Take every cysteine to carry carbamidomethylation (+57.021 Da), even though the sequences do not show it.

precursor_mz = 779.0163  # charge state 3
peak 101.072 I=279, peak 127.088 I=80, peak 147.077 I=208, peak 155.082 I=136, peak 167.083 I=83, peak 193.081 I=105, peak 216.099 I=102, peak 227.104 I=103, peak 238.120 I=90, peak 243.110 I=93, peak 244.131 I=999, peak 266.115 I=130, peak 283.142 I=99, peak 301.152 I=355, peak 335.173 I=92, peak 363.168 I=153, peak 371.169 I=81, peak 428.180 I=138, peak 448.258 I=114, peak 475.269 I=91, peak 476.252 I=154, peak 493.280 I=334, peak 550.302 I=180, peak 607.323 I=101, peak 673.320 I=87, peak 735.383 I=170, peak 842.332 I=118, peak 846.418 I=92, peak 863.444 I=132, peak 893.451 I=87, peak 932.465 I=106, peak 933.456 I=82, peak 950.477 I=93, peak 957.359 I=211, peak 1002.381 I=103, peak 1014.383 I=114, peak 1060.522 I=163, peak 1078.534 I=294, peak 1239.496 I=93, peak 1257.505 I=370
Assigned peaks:
* 101.072 = a1
* 127.088 = internal-GP-CO
* 147.077 = y1
* 155.082 = internal-GP
* 216.099 = internal-QS
* 227.104 = y2-NH3
* 243.110 = internal-NQ
* 244.131 = y2
* 266.115 = b3-NH3
* 283.142 = b3
* 301.152 = y3
* 363.168 = b4-NH3
* 371.169 = internal-GGQQ
* 428.180 = internal-PSAGD
* 475.269 = b5-H2O
* 476.252 = b5-NH3
* 493.280 = b5
* 550.302 = b6
* 607.323 = b7
* 735.383 = b8
* 846.418 = b9-NH3
* 863.444 = b9
* 932.465 = b10-H2O
* 933.456 = b10-NH3
* 950.477 = b10
* 1002.381 = y10
* 1060.522 = b11-H2O
* 1078.534 = b11
* 1239.496 = y13-H2O
* 1257.505 = y13
Best match: QGPPLGGQQSQPSAGDGNQDDGPQ
Confidence in the match: 0.99
Matched intensity: 83% | Backbone bonds with an ion: 12 of 23 | Neutral mass: 2334.027 Da | Order taken from the database: Q1-P3, P4-L5, P12-A14, G15-D21

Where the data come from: Biological source: Homo sapiens. The sample: material: saliva; clinical group: healthy; fraction: 7. How were the ions fragmented? By HCD.